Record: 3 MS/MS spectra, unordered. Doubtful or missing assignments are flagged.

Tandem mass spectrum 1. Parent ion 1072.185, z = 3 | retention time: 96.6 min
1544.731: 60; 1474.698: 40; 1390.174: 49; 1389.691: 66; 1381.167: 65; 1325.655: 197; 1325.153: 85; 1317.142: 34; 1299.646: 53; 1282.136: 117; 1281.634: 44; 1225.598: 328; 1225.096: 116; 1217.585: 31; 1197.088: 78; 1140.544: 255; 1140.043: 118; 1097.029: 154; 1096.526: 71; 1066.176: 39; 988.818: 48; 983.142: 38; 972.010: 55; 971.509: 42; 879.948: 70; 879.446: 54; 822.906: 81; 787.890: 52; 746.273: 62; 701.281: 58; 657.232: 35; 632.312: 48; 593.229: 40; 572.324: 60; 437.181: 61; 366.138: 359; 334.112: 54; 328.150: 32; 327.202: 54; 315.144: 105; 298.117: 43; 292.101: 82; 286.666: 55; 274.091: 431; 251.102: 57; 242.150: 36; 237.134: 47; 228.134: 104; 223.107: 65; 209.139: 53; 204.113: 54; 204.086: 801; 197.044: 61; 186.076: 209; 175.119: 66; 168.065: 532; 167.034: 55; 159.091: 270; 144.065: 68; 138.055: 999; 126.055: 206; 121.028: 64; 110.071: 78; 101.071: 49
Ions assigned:
* 101.071 = Imm-Q
* 110.071 = Imm-H
* 159.091 = Imm-W
* 175.119 = y1
* 223.107 = a2
* 251.102 = b2
* 286.666 = y5++
* 437.181 = b3
* 572.324 = y5
* 1066.176 = p-NH3+++
* 1096.526 = y19++
* 1097.029 = y19++ 13C
* 1140.043 = y20++
* 1140.544 = y20++ 13C
* 1225.096 = y22++
* 1225.598 = y22++ 13C
* 1281.634 = y23++
* 1282.136 = y23++ 13C
* 1325.153 = y24++
* 1325.655 = y24++ 13C
Candidates, best first:
* SYWQSLGISPFHEYAEVVFTANDSGPRR isolated at M+1 | 0.60
* SYWQSLGISPFHEYAEVVFTAN(deam)DSGPRR | 0.30
The 1 Da shift has two readings: isotope or deamidation.
Source protein: Transthyretin (TTR, F6UL68)

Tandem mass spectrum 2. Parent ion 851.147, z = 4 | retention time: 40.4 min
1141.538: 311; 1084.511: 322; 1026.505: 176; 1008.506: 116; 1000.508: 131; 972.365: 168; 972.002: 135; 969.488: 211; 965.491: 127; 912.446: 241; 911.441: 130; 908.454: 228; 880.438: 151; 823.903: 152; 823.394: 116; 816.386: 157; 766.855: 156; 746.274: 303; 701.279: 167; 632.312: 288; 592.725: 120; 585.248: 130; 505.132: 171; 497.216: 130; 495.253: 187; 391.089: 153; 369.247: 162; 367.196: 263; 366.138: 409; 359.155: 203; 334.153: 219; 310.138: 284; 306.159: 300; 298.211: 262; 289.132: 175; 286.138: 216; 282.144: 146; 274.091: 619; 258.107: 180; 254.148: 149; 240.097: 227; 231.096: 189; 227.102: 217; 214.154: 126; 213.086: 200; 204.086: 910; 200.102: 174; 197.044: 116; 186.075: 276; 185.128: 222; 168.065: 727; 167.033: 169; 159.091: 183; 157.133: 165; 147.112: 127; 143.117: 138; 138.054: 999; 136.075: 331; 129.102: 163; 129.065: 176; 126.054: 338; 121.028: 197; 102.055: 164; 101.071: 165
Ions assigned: no assignments
Candidates, best first: no reliable match

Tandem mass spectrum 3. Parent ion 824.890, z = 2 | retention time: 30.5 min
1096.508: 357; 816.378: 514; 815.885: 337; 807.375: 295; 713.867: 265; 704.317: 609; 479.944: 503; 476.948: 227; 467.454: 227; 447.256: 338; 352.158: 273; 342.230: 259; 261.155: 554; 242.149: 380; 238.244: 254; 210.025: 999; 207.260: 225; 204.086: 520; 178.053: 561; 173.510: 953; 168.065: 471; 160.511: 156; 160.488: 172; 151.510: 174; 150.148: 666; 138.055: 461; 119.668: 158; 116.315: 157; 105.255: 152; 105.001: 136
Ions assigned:
* 242.149 = b2
* 261.155 = y2
* 447.256 = y4
* 704.317 = y12++
* 815.885 = p-H2O++
* 816.378 = p-NH3++
* 1096.508 = y9
Candidates, best first:
* IQSSHNFQMESVNK | 0.75

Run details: Derived from Equus caballus. 50 µg of each product digested by modified FASP (3K MWCO filter, DTT reduction, iodoacetamide alkylation) with trypsin or GluC for 16 h, C18 ZipTip desalting; LC-MS/MS on Q Exactive. The protein sample was treated with trypsin for digestion. Mass spectrometer: Q Exactive.